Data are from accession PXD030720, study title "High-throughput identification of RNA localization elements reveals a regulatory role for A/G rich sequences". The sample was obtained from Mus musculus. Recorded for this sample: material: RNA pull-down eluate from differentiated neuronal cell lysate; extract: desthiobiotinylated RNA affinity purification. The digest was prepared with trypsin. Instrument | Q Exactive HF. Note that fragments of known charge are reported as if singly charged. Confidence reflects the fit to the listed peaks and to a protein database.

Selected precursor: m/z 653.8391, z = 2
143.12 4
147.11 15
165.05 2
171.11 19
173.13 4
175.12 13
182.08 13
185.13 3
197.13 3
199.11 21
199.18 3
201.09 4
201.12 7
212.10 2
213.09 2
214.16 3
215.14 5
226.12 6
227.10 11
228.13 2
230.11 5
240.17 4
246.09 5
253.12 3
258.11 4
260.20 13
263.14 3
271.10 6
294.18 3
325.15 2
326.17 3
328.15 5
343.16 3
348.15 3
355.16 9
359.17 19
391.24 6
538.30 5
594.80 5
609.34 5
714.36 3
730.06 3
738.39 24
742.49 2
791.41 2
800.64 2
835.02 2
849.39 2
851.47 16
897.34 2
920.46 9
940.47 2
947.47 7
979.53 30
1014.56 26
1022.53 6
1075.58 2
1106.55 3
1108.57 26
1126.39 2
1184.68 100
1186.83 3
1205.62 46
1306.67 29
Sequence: TPEQLEAFMLK (99%)
Monoisotopic mass: 1305.6639 Da
Cleavages seen: 10 of 10
Source protein: Proton-coupled zinc antiporter SLC30A9, mitochondrial (Slc30a9, Q5IRJ6)
Position in protein: 522-532
Taxon: Mus musculus
Stretches of unproven order: none
Peak labels:
143.12 4 unassigned
147.11 15 y1
165.05 2 unassigned
171.11 19 a2
173.13 4 unassigned
175.12 13 unassigned
182.08 13 unassigned
185.13 3 unassigned
197.13 3 unassigned
199.11 21 b2
199.18 3 unassigned
201.09 4 unassigned
201.12 7 unassigned
212.10 2 unassigned
213.09 2 unassigned
214.16 3 unassigned
215.14 5 unassigned
226.12 6 unassigned
227.10 11 unassigned
228.13 2 unassigned
230.11 5 unassigned
240.17 4 unassigned
246.09 5 unassigned
253.12 3 unassigned
258.11 4 unassigned
260.20 13 y2
263.14 3 unassigned
271.10 6 unassigned
294.18 3 unassigned
325.15 2 unassigned
326.17 3 unassigned
328.15 5 b3
343.16 3 unassigned
348.15 3 internal EAF
355.16 9 internal PEQ
359.17 19 unassigned
391.24 6 y3
538.30 5 y4
594.80 5 y10-NH3(2+)
609.34 5 y5
714.36 3 unassigned
730.06 3 unassigned
738.39 24 y6
742.49 2 unassigned
791.41 2 unassigned
800.64 2 unassigned
835.02 2 unassigned
849.39 2 unassigned
851.47 16 y7
897.34 2 unassigned
920.46 9 unassigned
940.47 2 unassigned
947.47 7 unassigned
979.53 30 y8
1014.56 26 unassigned
1022.53 6 unassigned
1075.58 2 unassigned
1106.55 3 unassigned
1108.57 26 y9
1126.39 2 unassigned
1184.68 100 unassigned
1186.83 3 unassigned
1205.62 46 y10
1306.67 29 precursor